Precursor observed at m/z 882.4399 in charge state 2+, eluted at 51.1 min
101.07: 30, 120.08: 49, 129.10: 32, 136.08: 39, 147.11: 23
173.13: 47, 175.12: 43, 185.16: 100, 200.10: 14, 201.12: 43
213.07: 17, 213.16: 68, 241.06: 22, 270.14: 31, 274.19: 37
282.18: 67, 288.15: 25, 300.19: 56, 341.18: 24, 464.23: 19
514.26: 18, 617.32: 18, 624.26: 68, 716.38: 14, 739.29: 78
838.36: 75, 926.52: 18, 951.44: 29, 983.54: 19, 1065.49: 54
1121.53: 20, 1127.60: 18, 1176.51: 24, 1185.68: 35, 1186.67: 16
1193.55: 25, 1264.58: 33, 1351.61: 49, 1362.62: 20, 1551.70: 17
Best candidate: LVSLSAQNLVDC(cam)STEK (99%)
Modified residues: carbamidomethylation on C12
Chemical formula: C73H126N20O28S
Theoretical neutral mass: 1762.8771 Da
Share of listed intensity explained: 70%
Backbone bonds with an ion: 12 of 15
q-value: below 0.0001
Protein: Cathepsin S (CTSS, P25774)
Stretches of unproven order: L1-V2, S13-E15
Matched peaks: 185.16 is a2+, 739.29 is y6+, 838.36 is y7+, 213.16 is b2+, 624.26 is y5+, 282.18 is b3-H2O+, 300.19 is b3+, 1065.49 is y9+, 1351.61 is y12+, 173.13 is int. SL-CO, 201.12 is int. SL, 1264.58 is y11+, 129.10 is y1-H2O+, 270.14 is int. SLS-H2O, 101.07 is imm(Q), 951.44 is y8+, 288.15 is int. SLS, 1193.55 is y10+, 1176.51 is y10-NH3+, 147.11 is y1+, 464.23 is y4+, 926.52 is b9+, 200.10 is int. AQ

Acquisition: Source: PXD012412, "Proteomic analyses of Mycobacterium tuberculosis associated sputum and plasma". The study's record names Mycobacterium tuberculosis and Homo sapiens. Sample details: extract: FASP tryptic digest. The digest was prepared with trypsin. MS/MS on Q Exactive, fragmentation by HCD.